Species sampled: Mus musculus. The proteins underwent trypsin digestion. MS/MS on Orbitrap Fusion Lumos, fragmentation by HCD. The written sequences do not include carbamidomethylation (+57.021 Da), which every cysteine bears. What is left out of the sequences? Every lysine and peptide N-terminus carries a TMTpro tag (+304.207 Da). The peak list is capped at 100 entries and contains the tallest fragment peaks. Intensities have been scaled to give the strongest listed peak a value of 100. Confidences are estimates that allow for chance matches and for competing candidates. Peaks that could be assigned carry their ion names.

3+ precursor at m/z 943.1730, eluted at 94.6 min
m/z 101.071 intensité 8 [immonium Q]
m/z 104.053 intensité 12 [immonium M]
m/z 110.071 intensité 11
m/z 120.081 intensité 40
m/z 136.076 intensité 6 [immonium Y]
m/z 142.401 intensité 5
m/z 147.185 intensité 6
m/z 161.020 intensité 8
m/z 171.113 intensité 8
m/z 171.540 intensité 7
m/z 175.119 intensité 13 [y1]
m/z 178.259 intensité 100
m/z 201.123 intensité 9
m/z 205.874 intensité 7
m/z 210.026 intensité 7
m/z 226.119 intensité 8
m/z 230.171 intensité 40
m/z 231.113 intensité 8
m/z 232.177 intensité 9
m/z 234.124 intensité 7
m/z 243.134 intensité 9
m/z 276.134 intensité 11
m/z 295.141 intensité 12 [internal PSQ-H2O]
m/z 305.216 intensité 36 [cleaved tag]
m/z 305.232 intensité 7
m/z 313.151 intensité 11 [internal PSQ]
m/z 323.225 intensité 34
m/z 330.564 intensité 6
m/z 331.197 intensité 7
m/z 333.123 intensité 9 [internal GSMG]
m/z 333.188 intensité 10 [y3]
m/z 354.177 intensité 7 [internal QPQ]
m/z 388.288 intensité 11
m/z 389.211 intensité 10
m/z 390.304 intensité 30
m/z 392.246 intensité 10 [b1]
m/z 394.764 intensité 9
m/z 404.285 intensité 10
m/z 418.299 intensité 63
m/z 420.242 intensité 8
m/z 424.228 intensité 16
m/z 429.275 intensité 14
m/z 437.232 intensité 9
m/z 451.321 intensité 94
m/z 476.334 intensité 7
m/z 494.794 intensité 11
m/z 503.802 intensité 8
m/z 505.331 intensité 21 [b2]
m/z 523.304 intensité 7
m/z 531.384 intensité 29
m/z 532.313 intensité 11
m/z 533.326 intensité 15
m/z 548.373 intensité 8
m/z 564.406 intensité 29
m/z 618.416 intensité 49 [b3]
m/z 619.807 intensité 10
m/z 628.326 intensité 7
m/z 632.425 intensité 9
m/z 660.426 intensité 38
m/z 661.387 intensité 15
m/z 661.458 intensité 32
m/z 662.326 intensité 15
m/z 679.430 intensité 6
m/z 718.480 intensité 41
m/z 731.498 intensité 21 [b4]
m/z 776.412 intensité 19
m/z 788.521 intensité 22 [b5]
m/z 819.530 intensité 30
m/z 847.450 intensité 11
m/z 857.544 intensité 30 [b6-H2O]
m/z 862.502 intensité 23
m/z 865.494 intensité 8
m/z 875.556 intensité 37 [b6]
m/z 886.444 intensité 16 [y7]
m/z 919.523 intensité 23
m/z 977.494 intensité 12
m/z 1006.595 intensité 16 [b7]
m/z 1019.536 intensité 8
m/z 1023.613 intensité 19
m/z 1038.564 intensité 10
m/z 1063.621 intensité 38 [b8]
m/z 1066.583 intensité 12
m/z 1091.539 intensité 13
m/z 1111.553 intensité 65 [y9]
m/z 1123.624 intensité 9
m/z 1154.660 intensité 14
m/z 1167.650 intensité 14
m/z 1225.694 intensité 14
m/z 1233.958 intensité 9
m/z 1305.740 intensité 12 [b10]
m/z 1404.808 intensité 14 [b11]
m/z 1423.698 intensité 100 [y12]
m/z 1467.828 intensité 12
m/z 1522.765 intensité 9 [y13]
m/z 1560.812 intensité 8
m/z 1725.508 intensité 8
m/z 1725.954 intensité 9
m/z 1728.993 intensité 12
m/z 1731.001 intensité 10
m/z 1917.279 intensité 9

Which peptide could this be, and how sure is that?
SLLLGSMGLEVPSQPQQYYVASR, probability 99%
Looks chimeric with: IIEAMGFTGPLK, 2+, precursor 943.06. Ions: y1 451.321, b2 531.384, y2 564.406, b3 660.426, y3 661.458, y4 718.480, y5 819.530, b5 862.502, b6 919.523, y7 1023.613, y8 1154.660, y9 1225.694, y11 1467.828